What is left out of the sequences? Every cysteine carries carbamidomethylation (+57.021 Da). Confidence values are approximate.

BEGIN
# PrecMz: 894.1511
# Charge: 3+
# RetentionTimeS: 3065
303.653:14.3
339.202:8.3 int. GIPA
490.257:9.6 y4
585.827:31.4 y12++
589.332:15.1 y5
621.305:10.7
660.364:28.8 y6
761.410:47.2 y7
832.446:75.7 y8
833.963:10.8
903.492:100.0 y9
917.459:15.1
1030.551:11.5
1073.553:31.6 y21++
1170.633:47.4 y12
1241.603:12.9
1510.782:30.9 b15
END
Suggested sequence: VGIPAPPHAIVEVDDPGLAATAVSLDR
Confidence in the match: very likely, 90%
Modifications: none
Share of listed intensity explained: 85%
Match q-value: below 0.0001
Protein: ATP-grasp domain-containing protein (RAM_31985, A0A9R0P257)
Protein's organism: Amycolatopsis mediterranei

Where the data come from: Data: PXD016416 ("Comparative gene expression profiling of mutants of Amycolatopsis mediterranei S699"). Sample source (organism): Amycolatopsis mediterranei S699. Protein cleavage by trypsin. The mass spectrometer used for acquisition was Q Exactive.